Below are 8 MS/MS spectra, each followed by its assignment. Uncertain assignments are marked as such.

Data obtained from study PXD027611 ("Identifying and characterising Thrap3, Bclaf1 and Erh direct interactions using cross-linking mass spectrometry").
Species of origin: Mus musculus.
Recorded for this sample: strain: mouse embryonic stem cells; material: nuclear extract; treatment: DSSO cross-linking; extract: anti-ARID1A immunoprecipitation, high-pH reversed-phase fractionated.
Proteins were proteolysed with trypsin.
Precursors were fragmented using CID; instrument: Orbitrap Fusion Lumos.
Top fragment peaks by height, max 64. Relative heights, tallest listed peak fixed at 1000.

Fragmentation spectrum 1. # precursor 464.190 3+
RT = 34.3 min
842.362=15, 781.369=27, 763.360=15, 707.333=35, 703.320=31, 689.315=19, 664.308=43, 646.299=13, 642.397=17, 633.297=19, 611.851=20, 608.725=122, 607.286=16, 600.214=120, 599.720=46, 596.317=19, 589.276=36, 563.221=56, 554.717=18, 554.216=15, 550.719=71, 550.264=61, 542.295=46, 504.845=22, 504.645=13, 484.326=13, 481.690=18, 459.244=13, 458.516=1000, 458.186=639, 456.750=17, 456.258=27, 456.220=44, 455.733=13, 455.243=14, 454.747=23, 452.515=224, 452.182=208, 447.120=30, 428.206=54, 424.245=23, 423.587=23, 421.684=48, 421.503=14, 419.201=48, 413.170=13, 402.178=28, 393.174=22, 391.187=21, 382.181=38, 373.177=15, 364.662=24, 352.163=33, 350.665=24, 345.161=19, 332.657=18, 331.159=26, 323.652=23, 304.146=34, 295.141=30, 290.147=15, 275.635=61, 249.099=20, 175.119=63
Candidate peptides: unassigned

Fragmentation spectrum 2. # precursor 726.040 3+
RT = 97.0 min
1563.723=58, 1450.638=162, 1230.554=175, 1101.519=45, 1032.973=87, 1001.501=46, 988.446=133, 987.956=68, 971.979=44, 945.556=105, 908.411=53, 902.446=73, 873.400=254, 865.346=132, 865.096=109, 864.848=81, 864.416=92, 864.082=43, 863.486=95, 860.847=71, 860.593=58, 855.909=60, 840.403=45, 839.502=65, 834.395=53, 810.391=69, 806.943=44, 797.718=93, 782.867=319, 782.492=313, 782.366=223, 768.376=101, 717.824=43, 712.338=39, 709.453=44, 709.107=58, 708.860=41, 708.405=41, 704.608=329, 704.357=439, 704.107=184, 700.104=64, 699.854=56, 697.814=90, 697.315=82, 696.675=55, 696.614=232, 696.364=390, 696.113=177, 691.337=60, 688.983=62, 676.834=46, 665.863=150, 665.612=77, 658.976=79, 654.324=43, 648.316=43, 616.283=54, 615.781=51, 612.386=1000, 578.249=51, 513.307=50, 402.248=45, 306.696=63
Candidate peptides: unassigned

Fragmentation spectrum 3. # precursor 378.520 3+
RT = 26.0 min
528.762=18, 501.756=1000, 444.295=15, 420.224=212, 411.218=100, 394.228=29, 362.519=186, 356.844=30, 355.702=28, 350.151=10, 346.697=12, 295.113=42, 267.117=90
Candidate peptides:
1. MYEEHLK[Formyl]R 85%
Chemical formula: C49H76N14O15S | Share of listed intensity explained: 85% | Backbone bonds with an ion: 4 of 7
Fragment matches:
528.762=18 ?, 501.756=1000 y7(2+), 444.295=15 y3, 420.224=212 y6(2+), 411.218=100 y6-H2O(2+), 394.228=29 ?, 362.519=186 ?, 356.844=30 ?, 355.702=28 y5(2+), 350.151=10 ?, 346.697=12 y5-H2O(2+), 295.113=42 b2, 267.117=90 a2

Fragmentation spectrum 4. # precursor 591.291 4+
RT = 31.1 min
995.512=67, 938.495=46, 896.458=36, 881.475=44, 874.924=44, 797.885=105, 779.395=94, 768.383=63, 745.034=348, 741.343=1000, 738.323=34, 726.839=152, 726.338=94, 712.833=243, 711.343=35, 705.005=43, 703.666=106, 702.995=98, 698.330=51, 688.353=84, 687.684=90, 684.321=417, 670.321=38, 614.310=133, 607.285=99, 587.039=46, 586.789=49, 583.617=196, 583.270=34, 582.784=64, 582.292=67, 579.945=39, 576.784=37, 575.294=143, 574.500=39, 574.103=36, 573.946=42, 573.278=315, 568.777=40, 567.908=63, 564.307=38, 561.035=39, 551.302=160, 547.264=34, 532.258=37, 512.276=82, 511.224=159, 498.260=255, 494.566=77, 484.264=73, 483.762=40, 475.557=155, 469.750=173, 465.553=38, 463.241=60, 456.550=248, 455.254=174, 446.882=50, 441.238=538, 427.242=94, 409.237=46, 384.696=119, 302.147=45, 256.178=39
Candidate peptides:
1. VRPGGM[Oxidation]PGLGGPGPGPGASEDRDGR 65%
2. VRP[Oxidation]GGMPGLGGPGPGPGASEDRDGR 25%
Same sequence; the site is what is uncertain.
Protein's organism: Mus musculus
Fragment matches, taking the likeliest candidate:
995.512=67 b11, 938.495=46 b10, 896.458=36 ?, 881.475=44 b9, 874.924=44 y19(2+), 797.885=105 y17(2+), 779.395=94 ?, 768.383=63 b8, 745.034=348 ?, 741.343=1000 y16(2+), 738.323=34 ?, 726.839=152 ?, 726.338=94 ?, 712.833=243 y15(2+), 711.343=35 ?, 705.005=43 ?, 703.666=106 ?, 702.995=98 y23(3+), 698.330=51 ?, 688.353=84 ?, 687.684=90 ?, 684.321=417 y14(2+), 670.321=38 ?, 614.310=133 b6, 607.285=99 y12(2+), 587.039=46 p-NH3(4+), 586.789=49 p-H2O(4+), 583.617=196 y19(3+), 583.270=34 ?, 582.784=64 ?, 582.292=67 ?, 579.945=39 ?, 576.784=37 ?, 575.294=143 b13(2+), 574.500=39 ?, 574.103=36 ?, 573.946=42 ?, 573.278=315 ?, 568.777=40 ?, 567.908=63 ?, 564.307=38 ?, 561.035=39 ?, 551.302=160 ?, 547.264=34 ?, 532.258=37 y17(3+), 512.276=82 ?, 511.224=159 ?, 498.260=255 b11(2+), 494.566=77 y16(3+), 484.264=73 ?, 483.762=40 ?, 475.557=155 y15(3+), 469.750=173 b10(2+), 465.553=38 ?, 463.241=60 ?, 456.550=248 y14(3+), 455.254=174 ?, 446.882=50 ?, 441.238=538 b9(2+), 427.242=94 ?, 409.237=46 ?, 384.696=119 b8(2+), 302.147=45 ?, 256.178=39 b2

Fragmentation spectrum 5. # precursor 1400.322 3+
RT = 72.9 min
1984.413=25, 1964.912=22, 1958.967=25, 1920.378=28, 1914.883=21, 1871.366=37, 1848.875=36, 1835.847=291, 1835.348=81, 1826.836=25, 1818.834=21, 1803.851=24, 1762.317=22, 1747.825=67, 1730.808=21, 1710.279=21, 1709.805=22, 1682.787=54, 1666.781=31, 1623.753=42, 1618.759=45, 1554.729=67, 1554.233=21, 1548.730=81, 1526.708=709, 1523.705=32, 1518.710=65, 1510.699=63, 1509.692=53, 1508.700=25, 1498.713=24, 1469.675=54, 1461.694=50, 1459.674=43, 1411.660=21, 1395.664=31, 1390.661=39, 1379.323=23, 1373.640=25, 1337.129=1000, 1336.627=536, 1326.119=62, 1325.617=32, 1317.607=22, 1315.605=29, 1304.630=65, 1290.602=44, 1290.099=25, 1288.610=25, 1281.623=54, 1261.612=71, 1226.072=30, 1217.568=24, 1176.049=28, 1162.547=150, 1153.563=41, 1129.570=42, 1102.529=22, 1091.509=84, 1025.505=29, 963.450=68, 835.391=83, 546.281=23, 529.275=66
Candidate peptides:
1. DRVSAPPGSSAQQNMPPQM[Oxidation]MGGPIQ[Deamidated]ASAEVAQQGTMWQGR 50%
2. DRVSAPPGSSAQQNMPPQMM[Oxidation]GGPIQ[Deamidated]ASAEVAQQGTMWQGR 30%
Same sequence; the site is what is uncertain.
Protein's organism: Mus musculus
Fragment matches, taking the likeliest candidate:
1984.413=25 b38(2+), 1964.912=22 ?, 1958.967=25 y18, 1920.378=28 b37(2+), 1914.883=21 y37(2+), 1871.366=37 y36(2+), 1848.875=36 b18, 1835.847=291 y35(2+), 1835.348=81 ?, 1826.836=25 y35-H2O(2+), 1818.834=21 b36-NH3(2+), 1803.851=24 y35-CH4SO(2+), 1762.317=22 ?, 1747.825=67 ?, 1730.808=21 y16-H2O, 1710.279=21 y32(2+), 1709.805=22 ?, 1682.787=54 b33(2+), 1666.781=31 y31(2+), 1623.753=42 b16, 1618.759=45 b32(2+), 1554.729=67 b31(2+), 1554.233=21 ?, 1548.730=81 y14, 1526.708=709 b15, 1523.705=32 y28(2+), 1518.710=65 ?, 1510.699=63 b30-NH3(2+), 1509.692=53 b15-NH3, 1508.700=25 b15-H2O, 1498.713=24 a15, 1469.675=54 b29(2+), 1461.694=50 y13, 1459.674=43 y27(2+), 1411.660=21 ?, 1395.664=31 b14, 1390.661=39 y12, 1379.323=23 ?, 1373.640=25 y12-NH3, 1337.129=1000 y25(2+), 1336.627=536 ?, 1326.119=62 b26(2+), 1325.617=32 ?, 1317.607=22 b26-NH3(2+), 1315.605=29 ?, 1304.630=65 ?, 1290.602=44 b25(2+), 1290.099=25 ?, 1288.610=25 y24(2+), 1281.623=54 b13, 1261.612=71 y11, 1226.072=30 b24(2+), 1217.568=24 b24-NH3(2+), 1176.049=28 y22(2+), 1162.547=150 y10, 1153.563=41 b12, 1129.570=42 ?, 1102.529=22 y21(2+), 1091.509=84 y9, 1025.505=29 b11, 963.450=68 y8, 835.391=83 y7, 546.281=23 y4, 529.275=66 b5

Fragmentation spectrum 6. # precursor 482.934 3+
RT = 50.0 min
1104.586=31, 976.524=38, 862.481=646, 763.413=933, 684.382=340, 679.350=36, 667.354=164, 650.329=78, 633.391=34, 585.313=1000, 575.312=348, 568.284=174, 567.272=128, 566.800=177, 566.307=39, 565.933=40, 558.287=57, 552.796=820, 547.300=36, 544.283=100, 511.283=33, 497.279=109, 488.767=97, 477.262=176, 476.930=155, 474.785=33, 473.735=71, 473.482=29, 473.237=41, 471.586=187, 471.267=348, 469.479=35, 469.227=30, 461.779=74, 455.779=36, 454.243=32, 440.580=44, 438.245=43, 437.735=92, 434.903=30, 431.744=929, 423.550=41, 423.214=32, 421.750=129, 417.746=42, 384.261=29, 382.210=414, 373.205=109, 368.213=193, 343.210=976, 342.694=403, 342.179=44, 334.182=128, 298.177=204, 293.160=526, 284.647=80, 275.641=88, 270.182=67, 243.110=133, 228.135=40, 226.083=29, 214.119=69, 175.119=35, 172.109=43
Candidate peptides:
1. [Formyl]-VGIQHSLVNQPAR 65%
Fragment matches:
1104.586=31 b10, 976.524=38 b9, 862.481=646 b8, 763.413=933 b7, 684.382=340 y6, 679.350=36 ?, 667.354=164 y6-NH3, 650.329=78 b6, 633.391=34 ?, 585.313=1000 y5, 575.312=348 y10(2+), 568.284=174 y5-NH3, 567.272=128 ?, 566.800=177 y10-NH3(2+), 566.307=39 y10-H2O(2+), 565.933=40 ?, 558.287=57 ?, 552.796=820 b10(2+), 547.300=36 ?, 544.283=100 b10-NH3(2+), 511.283=33 y9(2+), 497.279=109 ?, 488.767=97 b9(2+), 477.262=176 p-NH3(3+), 476.930=155 p-H2O(3+), 474.785=33 ?, 473.735=71 ?, 473.482=29 ?, 473.237=41 ?, 471.586=187 ?, 471.267=348 y4, 469.479=35 ?, 469.227=30 ?, 461.779=74 ?, 455.779=36 ?, 454.243=32 y4-NH3, 440.580=44 y12(3+), 438.245=43 ?, 437.735=92 ?, 434.903=30 ?, 431.744=929 b8(2+), 423.550=41 ?, 423.214=32 ?, 421.750=129 ?, 417.746=42 ?, 384.261=29 ?, 382.210=414 b7(2+), 373.205=109 b7-H2O(2+), 368.213=193 ?, 343.210=976 y3, 342.694=403 y6(2+), 342.179=44 internal-VNQ, 334.182=128 y6-NH3(2+), 298.177=204 b3, 293.160=526 y5(2+), 284.647=80 y5-NH3(2+), 275.641=88 ?, 270.182=67 a3, 243.110=133 internal-NQ, 228.135=40 ?, 226.083=29 ?, 214.119=69 internal-VN, 175.119=35 y1, 172.109=43 y3(2+)

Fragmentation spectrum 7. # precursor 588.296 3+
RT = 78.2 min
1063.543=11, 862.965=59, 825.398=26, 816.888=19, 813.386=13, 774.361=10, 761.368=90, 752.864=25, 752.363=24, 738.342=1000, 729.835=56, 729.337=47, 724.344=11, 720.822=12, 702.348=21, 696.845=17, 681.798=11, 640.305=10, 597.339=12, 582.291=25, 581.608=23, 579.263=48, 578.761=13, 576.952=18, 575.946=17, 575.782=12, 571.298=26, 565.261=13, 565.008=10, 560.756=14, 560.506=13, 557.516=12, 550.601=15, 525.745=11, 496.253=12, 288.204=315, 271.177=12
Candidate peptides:
1. IQELENLPGSLAGDLR and a calcium ion in place of two protons (+37.947 Da), position not fixed by the fragments 40%
Fragment matches:
1063.543=11 ?, 862.965=59 ?, 825.398=26 y15(2+), 816.888=19 y15-NH3(2+), 813.386=13 ?, 774.361=10 ?, 761.368=90 y14(2+), 752.864=25 y14-H2O(2+) 13C, 752.363=24 y14-H2O(2+), 738.342=1000 ?, 729.835=56 ?, 729.337=47 ?, 724.344=11 ?, 720.822=12 ?, 702.348=21 ?, 696.845=17 y13(2+), 681.798=11 ?, 640.305=10 y12(2+), 597.339=12 ?, 582.291=25 p-H2O(3+), 581.608=23 ?, 579.263=48 ?, 578.761=13 ?, 576.952=18 ?, 575.946=17 ?, 575.782=12 ?, 571.298=26 ?, 565.261=13 ?, 565.008=10 ?, 560.756=14 ?, 560.506=13 ?, 557.516=12 ?, 550.601=15 y15(3+), 525.745=11 ?, 496.253=12 ?, 288.204=315 y2, 271.177=12 y2-NH3

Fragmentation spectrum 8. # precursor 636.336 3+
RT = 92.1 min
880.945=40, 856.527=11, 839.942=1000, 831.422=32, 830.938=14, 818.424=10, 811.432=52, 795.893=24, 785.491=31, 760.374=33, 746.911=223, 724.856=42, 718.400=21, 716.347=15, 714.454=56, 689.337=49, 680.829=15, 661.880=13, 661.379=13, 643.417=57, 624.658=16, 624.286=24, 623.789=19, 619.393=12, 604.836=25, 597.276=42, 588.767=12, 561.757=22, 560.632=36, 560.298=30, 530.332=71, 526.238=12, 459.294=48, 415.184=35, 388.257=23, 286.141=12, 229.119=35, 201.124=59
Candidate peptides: none found